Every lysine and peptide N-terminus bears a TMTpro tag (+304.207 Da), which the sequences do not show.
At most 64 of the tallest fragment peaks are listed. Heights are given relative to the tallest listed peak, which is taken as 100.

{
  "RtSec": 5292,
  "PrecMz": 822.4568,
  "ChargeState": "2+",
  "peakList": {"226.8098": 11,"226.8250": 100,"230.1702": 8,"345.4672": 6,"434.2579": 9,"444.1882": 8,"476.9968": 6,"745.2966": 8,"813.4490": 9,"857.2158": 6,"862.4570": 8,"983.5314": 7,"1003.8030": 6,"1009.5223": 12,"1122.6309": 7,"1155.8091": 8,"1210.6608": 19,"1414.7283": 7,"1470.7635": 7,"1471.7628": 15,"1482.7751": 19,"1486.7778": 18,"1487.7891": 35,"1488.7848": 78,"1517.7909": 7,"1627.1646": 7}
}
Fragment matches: 434.2579 (b1), 813.4490 (precursor-H2O^2), 862.4570 (b6), 983.5314 (y9), 1009.5223 (b7), 1210.6608 (y11)
What it could be:
1) ENLGSGFISLFR (90%)
Chemical formula: C69[13C]7H119N17[15N]2O21 | Theoretical neutral mass: 1642.9003 Da | Mass error: -0.8 ppm | Intensity explained: 15% | Bond coverage: 4 of 11 | Measured neutral mass: 1642.899 Da | Order taken from the database: N2-L3, G4-G6, I8-R12

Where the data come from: Digest: trypsin. The data come from Orbitrap Fusion Lumos.